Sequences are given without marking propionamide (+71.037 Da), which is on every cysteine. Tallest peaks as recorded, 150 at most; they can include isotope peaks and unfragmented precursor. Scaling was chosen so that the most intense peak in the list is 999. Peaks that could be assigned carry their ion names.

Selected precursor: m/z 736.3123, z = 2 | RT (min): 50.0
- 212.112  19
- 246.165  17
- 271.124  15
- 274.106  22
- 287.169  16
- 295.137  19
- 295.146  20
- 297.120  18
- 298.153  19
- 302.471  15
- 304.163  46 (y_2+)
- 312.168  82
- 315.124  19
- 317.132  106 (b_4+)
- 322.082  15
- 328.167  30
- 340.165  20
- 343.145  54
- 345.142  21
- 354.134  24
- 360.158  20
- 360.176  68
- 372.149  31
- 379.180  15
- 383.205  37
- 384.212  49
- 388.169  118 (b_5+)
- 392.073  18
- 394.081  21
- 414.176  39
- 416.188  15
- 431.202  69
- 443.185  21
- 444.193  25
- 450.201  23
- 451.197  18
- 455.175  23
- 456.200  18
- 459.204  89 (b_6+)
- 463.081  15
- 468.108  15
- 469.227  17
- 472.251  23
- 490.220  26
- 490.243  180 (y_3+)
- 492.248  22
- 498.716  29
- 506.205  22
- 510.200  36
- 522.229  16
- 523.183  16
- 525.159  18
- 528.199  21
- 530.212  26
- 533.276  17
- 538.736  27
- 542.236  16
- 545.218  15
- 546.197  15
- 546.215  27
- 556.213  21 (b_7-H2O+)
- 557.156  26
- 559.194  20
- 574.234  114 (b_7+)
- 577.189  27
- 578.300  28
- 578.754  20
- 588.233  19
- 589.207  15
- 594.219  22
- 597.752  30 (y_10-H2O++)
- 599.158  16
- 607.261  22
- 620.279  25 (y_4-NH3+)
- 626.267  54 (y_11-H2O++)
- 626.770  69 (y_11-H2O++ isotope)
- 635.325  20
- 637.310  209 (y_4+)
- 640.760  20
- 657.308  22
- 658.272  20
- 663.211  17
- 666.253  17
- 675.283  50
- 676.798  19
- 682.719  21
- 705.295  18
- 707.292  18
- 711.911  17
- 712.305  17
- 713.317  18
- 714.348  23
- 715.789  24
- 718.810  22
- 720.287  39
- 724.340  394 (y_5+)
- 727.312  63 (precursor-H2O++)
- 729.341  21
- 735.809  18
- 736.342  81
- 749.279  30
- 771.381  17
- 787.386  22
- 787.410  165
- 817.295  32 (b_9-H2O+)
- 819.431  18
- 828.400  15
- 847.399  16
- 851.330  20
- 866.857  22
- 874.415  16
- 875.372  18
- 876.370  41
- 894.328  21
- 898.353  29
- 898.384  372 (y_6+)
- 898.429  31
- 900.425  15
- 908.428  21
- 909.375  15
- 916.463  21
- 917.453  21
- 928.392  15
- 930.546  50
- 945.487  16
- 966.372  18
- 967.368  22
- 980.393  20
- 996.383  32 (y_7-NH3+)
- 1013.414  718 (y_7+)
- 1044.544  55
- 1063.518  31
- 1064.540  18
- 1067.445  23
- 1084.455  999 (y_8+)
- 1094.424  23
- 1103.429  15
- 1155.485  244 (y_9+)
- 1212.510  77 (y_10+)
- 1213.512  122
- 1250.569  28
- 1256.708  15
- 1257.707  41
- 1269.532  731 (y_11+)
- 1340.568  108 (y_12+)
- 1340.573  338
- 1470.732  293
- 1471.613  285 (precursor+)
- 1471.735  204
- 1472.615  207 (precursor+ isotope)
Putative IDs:
1) MAGGAADCSFWER (prob. 99%)
PTMs: only the fixed ones
Elemental formula: C62H90N18O20S2
Precursor mass error: +5.5 ppm
Share of listed intensity explained: 57%
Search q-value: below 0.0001
Source protein: Proteasome subunit beta type-5 (PSMB5, P28074)
Location: 104-116
Taxon: Homo sapiens
Measured neutral mass: 1470.610 Da

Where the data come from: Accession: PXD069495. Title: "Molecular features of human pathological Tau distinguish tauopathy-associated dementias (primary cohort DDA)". Sample species: Homo sapiens. The sample: material: cerebral cortex; clinical group: chronic traumatic encephalopathy; extract: sarkosyl-insoluble fraction. The digesting enzyme was trypsin. Tandem mass spectra were obtained on timsTOF Pro.